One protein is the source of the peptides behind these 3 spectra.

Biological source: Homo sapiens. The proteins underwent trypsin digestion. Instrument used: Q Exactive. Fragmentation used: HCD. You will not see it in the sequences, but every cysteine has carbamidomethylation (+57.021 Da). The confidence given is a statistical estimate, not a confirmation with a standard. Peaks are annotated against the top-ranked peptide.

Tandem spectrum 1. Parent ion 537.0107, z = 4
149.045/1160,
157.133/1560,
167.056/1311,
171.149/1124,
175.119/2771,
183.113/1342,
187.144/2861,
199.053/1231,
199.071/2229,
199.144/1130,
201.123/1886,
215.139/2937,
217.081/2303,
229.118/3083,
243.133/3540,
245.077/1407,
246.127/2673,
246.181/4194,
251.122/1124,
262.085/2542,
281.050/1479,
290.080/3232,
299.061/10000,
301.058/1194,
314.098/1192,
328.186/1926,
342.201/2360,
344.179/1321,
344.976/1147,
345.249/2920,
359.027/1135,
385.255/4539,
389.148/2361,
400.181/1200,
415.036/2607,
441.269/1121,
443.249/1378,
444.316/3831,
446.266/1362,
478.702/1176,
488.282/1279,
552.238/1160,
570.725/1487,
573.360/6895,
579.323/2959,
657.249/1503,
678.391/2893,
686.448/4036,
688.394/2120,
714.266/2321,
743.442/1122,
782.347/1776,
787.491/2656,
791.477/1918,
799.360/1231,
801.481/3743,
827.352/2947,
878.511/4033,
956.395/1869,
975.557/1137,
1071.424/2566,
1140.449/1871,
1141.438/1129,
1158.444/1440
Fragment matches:
246.18: y2
345.25: y3
444.32: y4
573.36: y5
686.45: y6
787.49: y7
290.08: b2
389.15: b3
657.25: b5
714.27: b6
827.35: b7
956.40: b8
478.70: b8^2
1071.42: b9
1158.44: b10
1140.45: b10-H2O
570.73: b10-H2O^2
262.09: a2
799.36: a7
328.19: internal EVV
342.20: internal LEV
344.18: internal TLE
441.27: internal LEVV
443.25: internal TLEV
Best candidate: CEVMHGIEDSEATLEVVVK (prob. 99%)
Probably co-isolated: VPSLVGSFIR [z=2] - y1 175.12, y5 579.32, y6 678.39, y7 791.48, y8 878.51, y9 975.56

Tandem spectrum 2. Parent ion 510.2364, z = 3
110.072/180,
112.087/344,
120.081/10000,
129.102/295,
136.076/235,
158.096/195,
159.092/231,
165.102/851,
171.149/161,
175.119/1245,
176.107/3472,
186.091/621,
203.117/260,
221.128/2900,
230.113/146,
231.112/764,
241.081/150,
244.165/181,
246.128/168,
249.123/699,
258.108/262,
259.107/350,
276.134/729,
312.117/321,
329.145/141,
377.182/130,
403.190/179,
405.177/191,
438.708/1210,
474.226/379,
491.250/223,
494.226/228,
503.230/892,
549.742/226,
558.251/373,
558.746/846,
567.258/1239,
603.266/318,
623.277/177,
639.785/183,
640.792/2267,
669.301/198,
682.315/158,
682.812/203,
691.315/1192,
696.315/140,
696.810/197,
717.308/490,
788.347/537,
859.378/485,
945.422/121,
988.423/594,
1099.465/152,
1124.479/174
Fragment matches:
175.12: y1
491.25: y3
246.13: y3^2
403.19: y6^2
438.71: y7^2
503.23: y8^2
567.26: y9^2
640.79: y10^2
691.32: y11^2
249.12: b2
474.23: y3-NH3
603.27: y4-NH3
717.31: y5-NH3
788.35: y6-NH3
859.38: y7-NH3
988.42: y8-NH3
494.23: y8-H2O^2
558.25: y9-H2O^2
558.75: y9-NH3^2
682.32: y11-H2O^2
231.11: b2-H2O
221.13: a2
230.11: internal QE-CO
258.11: internal QE
276.13: internal FQ
329.15: internal QEA
377.18: internal TFQ
405.18: internal FQE
112.09: imm. R-NH3
120.08: imm. F
682.81: y11-H2O^2 iso1
Best candidate: FTFQEAANECRR (prob. 99%)

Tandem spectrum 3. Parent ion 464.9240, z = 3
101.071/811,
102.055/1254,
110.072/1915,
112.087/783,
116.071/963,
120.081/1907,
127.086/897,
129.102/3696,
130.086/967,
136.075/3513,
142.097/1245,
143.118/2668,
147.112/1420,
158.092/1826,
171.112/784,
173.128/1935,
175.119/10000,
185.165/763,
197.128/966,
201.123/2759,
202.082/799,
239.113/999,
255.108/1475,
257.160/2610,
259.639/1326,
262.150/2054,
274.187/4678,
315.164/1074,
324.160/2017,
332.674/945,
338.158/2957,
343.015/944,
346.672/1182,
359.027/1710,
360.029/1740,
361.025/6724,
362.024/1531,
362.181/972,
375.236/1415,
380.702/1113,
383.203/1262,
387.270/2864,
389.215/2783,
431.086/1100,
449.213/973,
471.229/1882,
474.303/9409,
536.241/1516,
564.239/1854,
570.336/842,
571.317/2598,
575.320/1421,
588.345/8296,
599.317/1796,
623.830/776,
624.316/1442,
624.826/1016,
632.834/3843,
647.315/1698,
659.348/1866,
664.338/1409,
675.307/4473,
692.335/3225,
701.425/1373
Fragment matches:
175.12: y1
274.19: y2
387.27: y3
474.30: y4
588.35: y5
701.43: y6
575.32: y9^2
632.83: y10^2
692.34: b5
346.67: b5^2
158.09: y1-NH3
257.16: y2-NH3
570.34: y5-H2O
571.32: y5-NH3
623.83: y10-H2O^2
624.32: y10-NH3^2
383.20: b3-NH3
675.31: b5-NH3
338.16: b5-NH3^2
664.34: a5
173.13: internal SL-CO
201.12: internal SL
202.08: internal NS
315.16: internal INS
449.21: internal RYE
564.24: internal DRYE
102.06: imm. E
112.09: imm. R-NH3
136.08: imm. Y
Best candidate: KDRYEINSLVR (prob. 99%)

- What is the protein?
  Aggrecan core protein (ACAN, P16112).